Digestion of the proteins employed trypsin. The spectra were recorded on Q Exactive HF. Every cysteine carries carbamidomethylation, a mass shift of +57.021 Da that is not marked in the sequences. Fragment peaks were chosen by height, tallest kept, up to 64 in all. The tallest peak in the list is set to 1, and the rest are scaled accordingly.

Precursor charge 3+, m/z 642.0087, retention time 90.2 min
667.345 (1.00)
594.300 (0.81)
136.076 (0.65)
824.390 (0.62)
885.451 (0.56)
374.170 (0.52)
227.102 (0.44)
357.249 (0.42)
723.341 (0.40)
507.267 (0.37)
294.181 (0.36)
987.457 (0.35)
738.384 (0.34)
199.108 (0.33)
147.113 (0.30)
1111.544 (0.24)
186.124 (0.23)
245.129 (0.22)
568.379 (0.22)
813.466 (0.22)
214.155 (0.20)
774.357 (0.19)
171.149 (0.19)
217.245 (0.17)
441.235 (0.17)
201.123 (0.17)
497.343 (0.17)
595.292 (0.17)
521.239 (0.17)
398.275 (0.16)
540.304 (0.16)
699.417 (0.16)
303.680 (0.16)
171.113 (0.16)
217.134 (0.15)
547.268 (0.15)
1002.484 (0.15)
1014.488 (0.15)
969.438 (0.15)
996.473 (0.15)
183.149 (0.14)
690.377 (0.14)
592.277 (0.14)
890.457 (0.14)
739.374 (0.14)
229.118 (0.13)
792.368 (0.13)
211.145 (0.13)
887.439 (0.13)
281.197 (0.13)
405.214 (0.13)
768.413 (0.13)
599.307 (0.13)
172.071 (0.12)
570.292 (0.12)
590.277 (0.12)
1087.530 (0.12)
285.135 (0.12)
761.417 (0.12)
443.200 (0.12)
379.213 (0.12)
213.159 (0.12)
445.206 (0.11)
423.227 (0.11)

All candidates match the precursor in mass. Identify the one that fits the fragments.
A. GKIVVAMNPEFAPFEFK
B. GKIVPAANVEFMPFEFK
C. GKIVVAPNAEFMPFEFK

Answer: A

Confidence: 0.99
Assignments:
147.113 → y1 +K
294.181 → y2 +F
423.227 → y3 +E
570.292 → y4 +F
667.345 → y5 +P
738.384 → y6 +A
885.451 → y7 +F
1014.488 → y8 +E
1111.544 → y9 +P
186.124 → b2 +GK
398.275 → b4 +IV
497.343 → b5 +V
568.379 → b6 +A
699.417 → b7 +M
813.466 → b8 +N
405.214 → y3-H2O
996.473 → y8-H2O
547.268 → y9-H2O^2
281.197 → b3-H2O
374.170 → PEF internal
445.206 → PEFA internal
521.239 → PFEF internal
Looks chimeric with: GNPTLEVEVYTESGAFGR, charge 3, m/z 642.65; its peaks: b2 172.071, y5 507.267, y6 594.300, y7 723.341, y8 824.390, y9 987.457